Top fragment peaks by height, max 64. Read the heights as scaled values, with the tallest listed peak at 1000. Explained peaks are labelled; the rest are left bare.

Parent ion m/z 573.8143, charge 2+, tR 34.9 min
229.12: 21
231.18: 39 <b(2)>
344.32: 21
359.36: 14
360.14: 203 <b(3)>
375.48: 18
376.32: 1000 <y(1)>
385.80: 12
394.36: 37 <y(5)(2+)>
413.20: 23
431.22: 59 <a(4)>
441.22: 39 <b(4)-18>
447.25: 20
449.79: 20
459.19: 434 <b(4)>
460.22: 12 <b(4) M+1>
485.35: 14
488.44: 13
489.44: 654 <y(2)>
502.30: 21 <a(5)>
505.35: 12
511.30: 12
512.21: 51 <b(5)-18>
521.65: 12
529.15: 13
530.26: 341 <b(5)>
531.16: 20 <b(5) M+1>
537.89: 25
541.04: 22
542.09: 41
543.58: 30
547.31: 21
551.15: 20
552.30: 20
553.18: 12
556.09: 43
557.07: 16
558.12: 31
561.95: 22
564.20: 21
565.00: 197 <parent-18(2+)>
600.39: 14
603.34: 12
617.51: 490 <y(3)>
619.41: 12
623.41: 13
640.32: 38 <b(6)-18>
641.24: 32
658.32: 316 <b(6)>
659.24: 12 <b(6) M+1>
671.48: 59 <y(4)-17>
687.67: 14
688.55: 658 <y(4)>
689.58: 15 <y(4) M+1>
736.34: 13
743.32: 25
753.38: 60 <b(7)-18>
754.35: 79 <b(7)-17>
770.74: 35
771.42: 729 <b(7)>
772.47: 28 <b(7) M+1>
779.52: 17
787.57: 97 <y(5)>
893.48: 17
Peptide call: DDEVAQLK(tmt)
Conf.: very high, 99%
Competing matches: none in contention
Elemental formula: C46[13C]4H84N11[15N]O18 | Monoisotopic mass: 1145.6131 Da | Mass error: +0.8 ppm | Share of listed intensity explained: 88% | Cleavages seen: 6 of 7 | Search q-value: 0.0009 | Species: Homo sapiens | Measured neutral mass: 1145.614 Da | Order taken from the database: none

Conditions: Organism(s): Homo sapiens. Sample conditions: run type: fraction series; strain: Jurkat; material: cells; health: T-cell acute lymphoblastic leukemia cell line; time: 4 hours; tmt channels: vehicle (DMSO) x3, ALV1 1 µM, ALV2 1 µM; fraction: 23. Cleavage enzyme: trypsin. The fragmentation method was CID, and the measurements were made on Orbitrap Fusion Lumos. The fragment scans are low resolution (about ±0.5 m/z).